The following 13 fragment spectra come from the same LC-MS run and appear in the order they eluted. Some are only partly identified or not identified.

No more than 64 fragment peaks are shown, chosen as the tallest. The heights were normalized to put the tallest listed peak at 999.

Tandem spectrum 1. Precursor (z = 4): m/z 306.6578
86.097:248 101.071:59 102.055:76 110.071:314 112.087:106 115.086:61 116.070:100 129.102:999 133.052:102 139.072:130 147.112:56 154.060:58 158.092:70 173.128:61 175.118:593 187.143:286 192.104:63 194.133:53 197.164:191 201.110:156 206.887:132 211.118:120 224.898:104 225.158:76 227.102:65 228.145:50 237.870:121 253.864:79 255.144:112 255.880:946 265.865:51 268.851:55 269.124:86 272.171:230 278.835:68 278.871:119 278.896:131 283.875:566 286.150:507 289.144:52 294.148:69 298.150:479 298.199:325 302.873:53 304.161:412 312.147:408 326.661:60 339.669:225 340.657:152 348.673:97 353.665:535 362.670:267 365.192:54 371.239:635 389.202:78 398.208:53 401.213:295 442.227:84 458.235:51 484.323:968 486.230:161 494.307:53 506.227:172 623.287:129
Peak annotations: nothing assigned
Leading candidate: unassigned

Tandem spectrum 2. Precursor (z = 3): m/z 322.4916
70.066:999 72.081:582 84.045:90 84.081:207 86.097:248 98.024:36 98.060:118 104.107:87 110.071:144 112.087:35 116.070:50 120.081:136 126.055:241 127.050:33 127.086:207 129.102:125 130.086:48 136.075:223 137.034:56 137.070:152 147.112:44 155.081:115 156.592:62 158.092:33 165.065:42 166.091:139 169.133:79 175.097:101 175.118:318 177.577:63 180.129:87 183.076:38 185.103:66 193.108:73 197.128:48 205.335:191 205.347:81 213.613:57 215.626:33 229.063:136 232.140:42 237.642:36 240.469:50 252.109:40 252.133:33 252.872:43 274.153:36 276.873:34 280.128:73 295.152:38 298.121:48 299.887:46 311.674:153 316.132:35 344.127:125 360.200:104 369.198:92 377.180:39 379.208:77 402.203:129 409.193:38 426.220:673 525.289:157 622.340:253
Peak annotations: Imm-P (70.07), Imm-V (72.08), Imm-H (110.07), Imm-R-NH3 (112.09), int(GP-CO) (127.09), int(GP) (155.08), y2++ (156.59), y1-NH3 (158.09), int(PV-CO) (169.13), y1 (175.12), b2-CH4SO (183.08), y3++ (185.10), int(PV) (197.13), y4++ (213.61), b2-H2O (229.06), y7+++ (240.47), int(GGH) (252.11), int(GPP) (252.13), b3-CH4SO (280.13), y2-NH3 (295.15), y6++ (311.67), a3 (316.13), b3 (344.13), y7++ (360.20), y3 (369.20), b4-CH4SO (377.18), y4-NH3 (409.19), y4 (426.22), y5 (525.29), y6 (622.34)
Leading candidate: (+42.01)-M(+15.99)GPPVGGHR
Certainty: high, 85%

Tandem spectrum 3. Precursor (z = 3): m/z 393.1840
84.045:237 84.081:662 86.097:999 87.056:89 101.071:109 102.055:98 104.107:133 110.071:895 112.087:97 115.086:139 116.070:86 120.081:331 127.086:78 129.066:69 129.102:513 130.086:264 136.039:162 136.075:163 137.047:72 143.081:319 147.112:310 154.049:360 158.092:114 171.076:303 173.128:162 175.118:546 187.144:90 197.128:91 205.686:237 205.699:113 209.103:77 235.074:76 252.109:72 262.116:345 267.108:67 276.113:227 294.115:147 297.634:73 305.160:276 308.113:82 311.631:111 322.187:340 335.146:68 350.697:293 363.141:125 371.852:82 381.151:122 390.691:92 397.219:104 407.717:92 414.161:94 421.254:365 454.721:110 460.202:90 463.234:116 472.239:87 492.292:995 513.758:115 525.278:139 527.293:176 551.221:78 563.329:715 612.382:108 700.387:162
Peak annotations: Imm-N (87.06), Imm-H (110.07), Imm-R-NH3 (112.09), Imm-F (120.08), y1-NH3 (158.09), b2-CH4SO (171.08), y1 (175.12), b2 (235.07), y2-NH3 (305.16), b5++ (308.11), y2 (322.19), y6++ (350.70), parent-CH4SO+++ (371.85), int(Q(+0.98)NH) (381.15), y7++ (407.72), b4-CH4SO (414.16), y3 (421.25), y8++ (472.24), y4 (492.29), b5-CH4SO (551.22), y5 (563.33), y6 (700.39)
Leading candidate: SM(+15.99)Q(+0.98)NHAAVFR
Certainty: high, 85%
Lower-ranked matches: SM(+15.99)QN(+0.98)HAAVFR (very low, 15%)

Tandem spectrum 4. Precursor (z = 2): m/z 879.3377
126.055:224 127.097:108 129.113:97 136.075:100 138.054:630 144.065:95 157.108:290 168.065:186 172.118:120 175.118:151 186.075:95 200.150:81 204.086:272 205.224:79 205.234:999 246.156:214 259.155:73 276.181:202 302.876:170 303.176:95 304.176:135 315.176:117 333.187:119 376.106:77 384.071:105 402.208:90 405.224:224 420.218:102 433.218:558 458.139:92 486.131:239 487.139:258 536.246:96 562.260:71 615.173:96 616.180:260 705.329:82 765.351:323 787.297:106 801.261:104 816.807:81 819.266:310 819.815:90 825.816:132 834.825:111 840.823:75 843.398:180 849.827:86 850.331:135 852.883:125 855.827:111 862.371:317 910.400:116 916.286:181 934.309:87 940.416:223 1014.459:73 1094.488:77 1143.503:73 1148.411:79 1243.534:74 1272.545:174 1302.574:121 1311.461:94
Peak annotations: a1 (129.11), Imm-Y (136.08), y1-H2O (157.11), y1 (175.12), y2 (246.16), a2 (276.18), b2 (304.18), y3-H2O (315.18), y3 (333.19), y4-H2O (402.21), y4 (420.22), b7++ (458.14), b3 (486.13), b4 (615.17), y7 (843.40), y8-NH3 (940.42), y9 (1014.46), y10 (1143.50), y11 (1272.55)
Leading candidate: RFEEEGNPYYSSAR and an iron(III) ion in place of three protons (+52.911 Da), position not fixed by the fragments
Certainty: high, 90%

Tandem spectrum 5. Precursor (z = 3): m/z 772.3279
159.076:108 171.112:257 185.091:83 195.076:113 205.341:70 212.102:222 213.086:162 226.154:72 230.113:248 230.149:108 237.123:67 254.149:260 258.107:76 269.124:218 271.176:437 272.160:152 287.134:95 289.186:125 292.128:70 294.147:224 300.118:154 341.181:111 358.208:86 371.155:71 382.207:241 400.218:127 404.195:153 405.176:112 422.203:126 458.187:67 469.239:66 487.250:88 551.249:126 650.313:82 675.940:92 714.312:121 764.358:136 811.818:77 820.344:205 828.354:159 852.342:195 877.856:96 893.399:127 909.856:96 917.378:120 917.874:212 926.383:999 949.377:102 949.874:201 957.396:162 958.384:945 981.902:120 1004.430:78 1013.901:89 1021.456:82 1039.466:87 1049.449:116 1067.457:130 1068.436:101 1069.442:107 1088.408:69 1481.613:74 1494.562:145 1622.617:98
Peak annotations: nothing assigned
Leading candidate: unassigned

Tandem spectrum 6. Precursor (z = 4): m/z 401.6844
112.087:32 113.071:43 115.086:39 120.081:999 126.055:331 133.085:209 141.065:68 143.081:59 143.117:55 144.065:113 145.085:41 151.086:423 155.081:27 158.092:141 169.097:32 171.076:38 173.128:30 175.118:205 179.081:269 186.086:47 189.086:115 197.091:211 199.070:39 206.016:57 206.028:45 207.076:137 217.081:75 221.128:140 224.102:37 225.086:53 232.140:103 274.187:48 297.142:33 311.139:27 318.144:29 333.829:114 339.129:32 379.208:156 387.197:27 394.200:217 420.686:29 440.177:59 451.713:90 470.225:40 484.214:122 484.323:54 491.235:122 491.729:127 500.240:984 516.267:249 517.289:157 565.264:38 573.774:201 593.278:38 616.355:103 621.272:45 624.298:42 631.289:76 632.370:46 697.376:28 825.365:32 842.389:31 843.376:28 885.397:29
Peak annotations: Imm-R-NH3 (112.09), Imm-F (120.08), a1 (143.08), y1-NH3 (158.09), b1 (171.08), y1 (175.12), int(DT-CO) (189.09), int(DT-H2O) (199.07), int(DT) (217.08), b2-H2O (224.10), b2-NH3 (225.09), y2 (232.14), y8+++ (333.83), b3-H2O (339.13), y3 (379.21), y6++ (394.20), b4-H2O (440.18), y7++ (451.71), int(PDRD) (484.21), y8-H2O++ (491.24), y8-NH3++ (491.73), y8++ (500.24), y4 (516.27), y9-NH3++ (565.26), y9++ (573.77), int(PDRDH) (621.27), y10++ (624.30), y5 (631.29), y7-NH3 (885.40)
Leading candidate: (+42.01)-QADTFPDRDHFGR
Certainty: moderate, 80%

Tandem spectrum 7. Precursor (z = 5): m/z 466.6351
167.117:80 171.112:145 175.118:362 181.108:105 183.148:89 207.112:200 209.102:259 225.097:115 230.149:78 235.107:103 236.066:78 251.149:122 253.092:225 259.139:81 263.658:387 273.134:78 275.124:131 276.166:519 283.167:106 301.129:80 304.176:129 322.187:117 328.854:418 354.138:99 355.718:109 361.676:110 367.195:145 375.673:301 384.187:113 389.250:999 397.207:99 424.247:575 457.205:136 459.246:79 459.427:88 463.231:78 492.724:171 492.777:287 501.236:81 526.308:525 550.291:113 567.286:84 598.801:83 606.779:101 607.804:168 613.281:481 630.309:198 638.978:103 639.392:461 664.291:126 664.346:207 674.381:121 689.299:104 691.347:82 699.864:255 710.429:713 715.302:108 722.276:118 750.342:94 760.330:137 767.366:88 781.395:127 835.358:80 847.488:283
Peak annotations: y1 (175.12), int(HA-CO) (181.11), int(YA-CO) (207.11), int(HA) (209.10), int(DH-CO) (225.10), int(YA) (235.11), int(LH) (251.15), int(DH) (253.09), b2 (259.14), y4++ (263.66), int(HY-CO) (273.13), int(HH) (275.12), y2 (276.17), y7+++ (283.17), int(HY) (301.13), int(HAL) (322.19), y8+++ (328.85), int(TDH) (354.14), y6++ (355.72), y9+++ (367.20), y3 (389.25), y7++ (424.25), int(HHAL) (459.25), parent-NH3^5 (463.23), b9-H2O++ (492.72), y8++ (492.78), y4 (526.31), y9++ (550.29), y10-H2O++ (598.80), b11-H2O++ (606.78), y10++ (607.80), y16+++ (638.98), y5 (639.39), b12-H2O++ (664.29), y11++ (664.35), y12-NH3++ (691.35), y12++ (699.86), y6 (710.43), y13++ (781.40), y7 (847.49)
Leading candidate: (+43.01)-KSGVTDHYALDDHHALHLTR
Certainty: moderate, 80%

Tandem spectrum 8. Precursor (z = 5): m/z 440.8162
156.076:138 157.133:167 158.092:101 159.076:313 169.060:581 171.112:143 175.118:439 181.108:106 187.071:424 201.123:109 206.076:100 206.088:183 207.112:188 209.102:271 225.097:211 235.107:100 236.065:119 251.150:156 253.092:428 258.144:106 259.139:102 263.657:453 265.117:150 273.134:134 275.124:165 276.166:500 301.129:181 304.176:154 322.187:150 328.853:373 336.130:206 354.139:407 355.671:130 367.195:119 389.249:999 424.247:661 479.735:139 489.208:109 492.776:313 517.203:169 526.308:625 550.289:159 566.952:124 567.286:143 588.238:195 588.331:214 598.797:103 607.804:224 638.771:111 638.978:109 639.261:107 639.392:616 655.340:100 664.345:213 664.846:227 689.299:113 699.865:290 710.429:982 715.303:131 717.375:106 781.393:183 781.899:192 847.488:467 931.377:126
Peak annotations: y1-NH3 (158.09), a2 (159.08), b2-H2O (169.06), y1 (175.12), int(HA-CO) (181.11), b2 (187.07), int(VT) (201.12), int(YA-CO) (207.11), int(HA) (209.10), int(DH-CO) (225.10), int(YA) (235.11), int(LH) (251.15), int(DH) (253.09), a3 (258.14), y2-NH3 (259.14), y4++ (263.66), int(HY-CO) (273.13), int(HH) (275.12), y2 (276.17), int(HY) (301.13), int(HAL) (322.19), y8+++ (328.85), int(TDH-H2O) (336.13), int(TDH) (354.14), y9+++ (367.20), y3 (389.25), y7++ (424.25), y8++ (492.78), int(TDHY) (517.20), y4 (526.31), y9++ (550.29), y14+++ (566.95), y14+++ M+1 (567.29), y10-H2O++ (598.80), y10++ (607.80), y16+++ (638.98), y5 (639.39), y11-H2O++ (655.34), y11++ (664.35), y11++ M+1 (664.85), y12++ (699.87), y6 (710.43), y13++ (781.39), y13++ M+1 (781.90), y7 (847.49)
Leading candidate: (+42.01)-SGVTDHYALDDHHALHLTR
Certainty: high, 90%

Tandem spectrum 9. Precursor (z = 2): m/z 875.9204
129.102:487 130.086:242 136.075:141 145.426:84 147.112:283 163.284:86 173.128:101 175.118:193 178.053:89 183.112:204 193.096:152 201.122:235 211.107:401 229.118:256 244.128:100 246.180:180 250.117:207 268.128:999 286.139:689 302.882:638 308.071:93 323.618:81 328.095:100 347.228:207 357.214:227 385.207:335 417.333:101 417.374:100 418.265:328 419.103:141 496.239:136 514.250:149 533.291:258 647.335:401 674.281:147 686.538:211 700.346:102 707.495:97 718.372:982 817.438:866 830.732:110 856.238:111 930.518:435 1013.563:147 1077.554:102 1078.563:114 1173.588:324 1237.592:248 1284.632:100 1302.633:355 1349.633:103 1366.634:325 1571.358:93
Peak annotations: y1-H2O (129.10), y1-NH3 (130.09), y1 (147.11), a2 (201.12), b2-H2O (211.11), b2 (229.12), int(SGV) (244.13), y2 (246.18), b3-H2O (268.13), b3 (286.14), int(C(+57.02)M(+15.99)) (308.07), y3 (347.23), a4 (357.21), b4 (385.21), y4 (418.27), b5-H2O (496.24), b5 (514.25), y5 (533.29), y6 (647.34), b6 (674.28), y7 (718.37), y8 (817.44), y9 (930.52), y10-CH4SO (1013.56), y10 (1077.55), y10 M+1 (1078.56), y11-CH4SO (1173.59), y11 (1237.59), y12-CH4SO (1302.63), y12 (1366.63)
Leading candidate: (+42.01)-VSGVEC(+57.02)M(+15.99)IVANDATVK
Certainty: high, 90%

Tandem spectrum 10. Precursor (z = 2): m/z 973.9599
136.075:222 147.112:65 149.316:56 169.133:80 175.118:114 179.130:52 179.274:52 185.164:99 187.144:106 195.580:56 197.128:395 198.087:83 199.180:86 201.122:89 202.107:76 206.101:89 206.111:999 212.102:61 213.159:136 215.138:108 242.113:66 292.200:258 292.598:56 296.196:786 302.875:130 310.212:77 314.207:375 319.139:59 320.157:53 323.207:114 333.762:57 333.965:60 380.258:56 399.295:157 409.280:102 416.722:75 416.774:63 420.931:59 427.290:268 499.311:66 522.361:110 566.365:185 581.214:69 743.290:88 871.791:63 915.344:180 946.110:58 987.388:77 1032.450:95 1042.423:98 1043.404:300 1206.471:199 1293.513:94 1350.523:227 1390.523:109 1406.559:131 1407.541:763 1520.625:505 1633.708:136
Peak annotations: Imm-Y (136.08), y1 (175.12), int(VI-CO) (185.16), a2 (187.14), b2-H2O (197.13), int(TV) (201.12), int(VI) (213.16), b2 (215.14), b3-H2O (296.20), b3 (314.21), a4 (399.30), b4-H2O (409.28), b4 (427.29), b5-H2O (522.36), y6 (743.29), y8 (915.34), y10 (1043.40), y11 (1206.47), y13 (1350.52), y14-NH3 (1390.52), y14 (1407.54), y15 (1520.63), y16 (1633.71)
Leading candidate: ITVIIGGSYGAGN(+0.98)YGMC(+57.02)GR
Certainty: high, 85%

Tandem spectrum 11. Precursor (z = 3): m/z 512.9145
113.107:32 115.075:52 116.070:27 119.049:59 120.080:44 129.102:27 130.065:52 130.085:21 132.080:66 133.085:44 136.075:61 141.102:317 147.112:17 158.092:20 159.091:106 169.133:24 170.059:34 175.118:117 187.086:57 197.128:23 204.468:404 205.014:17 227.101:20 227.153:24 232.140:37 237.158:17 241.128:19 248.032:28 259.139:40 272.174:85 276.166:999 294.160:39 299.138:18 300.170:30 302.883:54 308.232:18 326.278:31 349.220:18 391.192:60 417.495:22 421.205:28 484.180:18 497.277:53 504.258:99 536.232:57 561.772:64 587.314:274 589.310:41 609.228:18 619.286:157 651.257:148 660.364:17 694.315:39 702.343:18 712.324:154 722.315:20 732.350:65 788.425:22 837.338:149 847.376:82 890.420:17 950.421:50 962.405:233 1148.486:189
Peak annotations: y1-NH3 (158.09), Imm-W (159.09), int(PV-CO) (169.13), y1 (175.12), int(PV) (197.13), y2-NH3 (259.14), a2 (272.17), y2 (276.17), y5++ (294.16), b2 (300.17), y3 (391.19), int(D(+21.98)GII) (421.21), y10++ (561.77), y5 (587.31), b5 (609.23), y11++ (619.29), a6 (694.32), y6 (702.34), y12++ (712.32), b6 (722.32), b8 (950.42)
Leading candidate: LWDDGIIDPVDTR, carrying a sodium ion in place of a proton (+21.982 Da) at an undetermined site
Certainty: high, 90%

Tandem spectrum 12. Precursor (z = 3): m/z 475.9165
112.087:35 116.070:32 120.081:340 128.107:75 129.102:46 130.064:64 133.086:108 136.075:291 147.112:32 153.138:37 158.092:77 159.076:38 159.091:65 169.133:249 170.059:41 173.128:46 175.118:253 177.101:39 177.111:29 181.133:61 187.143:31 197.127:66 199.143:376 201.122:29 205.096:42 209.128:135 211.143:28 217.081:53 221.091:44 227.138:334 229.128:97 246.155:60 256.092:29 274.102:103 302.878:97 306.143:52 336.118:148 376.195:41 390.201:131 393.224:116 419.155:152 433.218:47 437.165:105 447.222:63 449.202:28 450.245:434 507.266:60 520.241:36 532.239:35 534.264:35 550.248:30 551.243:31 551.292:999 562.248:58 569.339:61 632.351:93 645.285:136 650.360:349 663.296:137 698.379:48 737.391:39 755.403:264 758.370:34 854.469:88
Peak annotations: Imm-R-NH3 (112.09), Imm-F (120.08), Imm-Y (136.08), y1-NH3 (158.09), int(TG) (159.08), int(VT-CO) (173.13), y1 (175.12), int(GF-CO) (177.10), a2 (199.14), int(VT) (201.12), int(GF) (205.10), b2-H2O (209.13), int(DT) (217.08), int(YG) (221.09), b2 (227.14), y2-NH3 (229.13), y2 (246.16), int(GDT-H2O) (256.09), int(GDT) (274.10), int(TGF) (306.14), int(YGD) (336.12), y3-NH3 (376.20), b3 (390.20), y3 (393.22), y4-NH3 (433.22), int(YGDT) (437.17), b4 (447.22), int(LYGD) (449.20), y4 (450.25), y5-NH3 (534.26), y5 (551.29), b5 (562.25), y6-H2O (632.35), b6-H2O (645.29), y6 (650.36), b6 (663.30), b7-H2O (758.37)
Leading candidate: (+42.01)-ALYGDTLVTGFAR
Certainty: high, 90%

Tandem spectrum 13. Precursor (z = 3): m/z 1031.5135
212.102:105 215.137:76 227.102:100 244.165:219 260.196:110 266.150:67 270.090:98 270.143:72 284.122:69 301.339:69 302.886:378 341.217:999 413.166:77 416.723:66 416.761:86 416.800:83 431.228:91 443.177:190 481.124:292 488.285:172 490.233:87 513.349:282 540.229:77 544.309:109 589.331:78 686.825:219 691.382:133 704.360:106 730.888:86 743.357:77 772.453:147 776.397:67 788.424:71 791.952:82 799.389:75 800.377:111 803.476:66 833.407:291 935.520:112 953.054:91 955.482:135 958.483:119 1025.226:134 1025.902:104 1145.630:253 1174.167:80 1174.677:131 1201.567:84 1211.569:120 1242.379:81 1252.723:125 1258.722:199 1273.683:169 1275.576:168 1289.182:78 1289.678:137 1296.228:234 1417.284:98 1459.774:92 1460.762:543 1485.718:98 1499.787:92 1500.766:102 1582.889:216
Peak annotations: y2 (260.20), int(PAD) (284.12), int(IVGA) (341.22), int(PADE) (413.17), int(EPSE) (443.18), b4 (490.23), int(PSEEP) (540.23), y11++ (589.33), b12++ (686.83), b6 (704.36), y14++ (730.89), b13++ (743.36), y8 (772.45), b7 (833.41), y9 (935.52), b11 (1275.58), y14 (1460.76), b13 (1485.72)
Leading candidate: KM(+15.99)DVTIEPSEEPLFPADELYGIVGAN(+0.98)LK
Certainty: moderate, 75%

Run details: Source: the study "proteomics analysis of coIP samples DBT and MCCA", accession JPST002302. The specimen is from Mus musculus. Recorded for this sample: genotype: wild type; treatment: anti-MCCA antibody pull-down. Protease for the digest: trypsin. Spectra from Q Exactive, fragmentation method HCD.